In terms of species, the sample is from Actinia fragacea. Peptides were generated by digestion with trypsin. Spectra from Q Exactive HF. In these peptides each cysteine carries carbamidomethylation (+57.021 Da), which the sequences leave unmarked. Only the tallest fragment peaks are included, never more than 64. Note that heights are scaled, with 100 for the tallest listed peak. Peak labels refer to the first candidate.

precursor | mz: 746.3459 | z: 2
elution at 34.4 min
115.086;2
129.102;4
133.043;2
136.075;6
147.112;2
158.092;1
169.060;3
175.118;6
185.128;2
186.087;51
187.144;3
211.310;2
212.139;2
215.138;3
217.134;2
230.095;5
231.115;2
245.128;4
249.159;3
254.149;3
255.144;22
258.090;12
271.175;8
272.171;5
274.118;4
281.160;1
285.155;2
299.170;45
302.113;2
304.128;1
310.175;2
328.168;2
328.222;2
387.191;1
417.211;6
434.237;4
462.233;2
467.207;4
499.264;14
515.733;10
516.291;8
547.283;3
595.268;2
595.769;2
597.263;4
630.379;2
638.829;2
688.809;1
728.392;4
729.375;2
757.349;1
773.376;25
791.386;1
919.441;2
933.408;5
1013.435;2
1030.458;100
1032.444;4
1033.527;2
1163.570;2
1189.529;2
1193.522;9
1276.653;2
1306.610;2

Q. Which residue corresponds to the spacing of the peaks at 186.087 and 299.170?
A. Taking the difference yields 113.083, in agreement with leucine or isoleucine (L/I), residue mass 113.084.

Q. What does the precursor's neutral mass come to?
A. Computed: 1490.677 Da. Method: (m/z − 1.00728) × 2.

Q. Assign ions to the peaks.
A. 175.118 [y1] | 547.283 [y5] | 773.376 [y7] | 387.191 [y7^2+] | 933.408 [y8] | 467.207 [y8^2+] | 1030.458 [y9] | 515.733 [y9^2+] | 1193.522 [y10] | 597.263 [y10^2+] | 1306.610 [y11] | 186.087 [b2] | 299.170 [b3] | 462.233 [b4] | 1013.435 [y9-17] | 169.060 [b2-17] | 281.160 [b3-18] | 158.092 [a2] | 271.175 [a3] | 434.237 [a4] | 230.095 [PC-28 internal] | 258.090 [PC internal] | 133.043 [immonium C(cam)] | 136.075 [immonium Y]

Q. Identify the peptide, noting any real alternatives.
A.
1) ANLYPCPETAAER | 99%